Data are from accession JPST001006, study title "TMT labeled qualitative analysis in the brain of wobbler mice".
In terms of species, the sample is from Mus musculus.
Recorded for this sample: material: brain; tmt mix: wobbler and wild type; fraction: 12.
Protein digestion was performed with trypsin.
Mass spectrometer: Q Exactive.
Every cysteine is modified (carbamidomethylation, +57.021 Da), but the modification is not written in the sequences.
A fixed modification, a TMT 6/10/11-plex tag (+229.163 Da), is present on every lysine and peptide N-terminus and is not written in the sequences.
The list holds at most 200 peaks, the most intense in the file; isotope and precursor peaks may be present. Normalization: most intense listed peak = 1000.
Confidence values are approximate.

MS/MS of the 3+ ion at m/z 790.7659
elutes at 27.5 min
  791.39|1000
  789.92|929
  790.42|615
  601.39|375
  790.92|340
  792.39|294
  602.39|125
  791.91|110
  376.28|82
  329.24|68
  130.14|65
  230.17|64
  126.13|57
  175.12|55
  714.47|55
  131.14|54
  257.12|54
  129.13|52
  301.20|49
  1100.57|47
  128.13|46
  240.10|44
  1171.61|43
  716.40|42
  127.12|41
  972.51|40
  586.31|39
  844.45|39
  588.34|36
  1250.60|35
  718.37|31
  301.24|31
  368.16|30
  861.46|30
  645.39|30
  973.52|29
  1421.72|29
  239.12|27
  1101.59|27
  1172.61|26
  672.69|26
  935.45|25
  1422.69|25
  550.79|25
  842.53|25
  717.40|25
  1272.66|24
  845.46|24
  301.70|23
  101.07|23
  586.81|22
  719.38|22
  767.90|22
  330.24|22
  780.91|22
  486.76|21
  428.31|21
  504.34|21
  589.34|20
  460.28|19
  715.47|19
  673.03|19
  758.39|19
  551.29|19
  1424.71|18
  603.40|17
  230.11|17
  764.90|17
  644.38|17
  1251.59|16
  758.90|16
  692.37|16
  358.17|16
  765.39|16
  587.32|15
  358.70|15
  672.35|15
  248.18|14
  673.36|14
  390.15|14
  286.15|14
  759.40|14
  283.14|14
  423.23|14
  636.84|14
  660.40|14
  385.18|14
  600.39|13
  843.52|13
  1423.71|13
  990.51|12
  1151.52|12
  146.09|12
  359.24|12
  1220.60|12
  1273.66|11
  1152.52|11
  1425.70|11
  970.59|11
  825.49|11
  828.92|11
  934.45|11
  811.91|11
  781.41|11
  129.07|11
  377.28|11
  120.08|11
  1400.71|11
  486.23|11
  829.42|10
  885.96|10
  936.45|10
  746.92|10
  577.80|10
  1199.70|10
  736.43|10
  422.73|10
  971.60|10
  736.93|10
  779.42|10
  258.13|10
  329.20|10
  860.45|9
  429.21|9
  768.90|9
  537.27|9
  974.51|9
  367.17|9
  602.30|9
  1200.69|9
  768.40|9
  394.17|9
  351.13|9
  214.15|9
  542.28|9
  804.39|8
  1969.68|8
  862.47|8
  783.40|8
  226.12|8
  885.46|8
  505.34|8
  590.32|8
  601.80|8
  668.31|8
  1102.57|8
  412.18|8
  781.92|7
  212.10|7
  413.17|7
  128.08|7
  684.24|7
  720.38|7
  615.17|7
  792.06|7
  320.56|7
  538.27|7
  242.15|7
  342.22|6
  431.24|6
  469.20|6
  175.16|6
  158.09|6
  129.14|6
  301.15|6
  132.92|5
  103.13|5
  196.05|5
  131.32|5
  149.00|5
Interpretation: VMQQQQQATQQQLPQK
Match confidence: 0.99
PTMs: only the fixed ones
Explained intensity: 29%
Backbone bonds with an ion: 15 of 15
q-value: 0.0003
Precursor neutral mass: 2369.276 Da
Stretches of unproven order: none
Annotation:
601.39  y3
602.39  y3 isotope
376.28  y1
329.24  b1
130.14  reporter
230.17  tag ion
126.13  reporter
714.47  y4
131.14  reporter
257.12  internal QQ
129.13  reporter
301.20  y3++
1100.57  b7
128.13  reporter
1171.61  b8
716.40  b4
127.12  reporter
972.51  b6
844.45  b5
588.34  b3
301.24  a1
973.52  b6 isotope
1172.61  b8 isotope
842.53  y5
717.40  b4 isotope
1272.66  b9
845.46  b5 isotope
301.70  y3++ isotope
101.07  imm Q
330.24  b1 isotope
504.34  y2
460.28  b2
715.47  y4 isotope
603.40  y3 2nd isotope
230.11  internal TQ
358.17  internal TQQ
283.14  internal QAT-H2O
385.18  internal QQQ
359.24  y1-NH3
1273.66  b9 isotope
970.59  y6
825.49  y5-NH3
377.28  y1 isotope
1400.71  b10
486.23  internal TQQQ
1199.70  y8
971.60  y6 isotope
258.13  internal QQ isotope
429.21  internal QQAT
214.15  internal QL-CO
226.12  internal PQ
505.34  y2 isotope
212.10  internal TQ-H2O
242.15  internal QL
129.14  reporter
301.15  internal QAT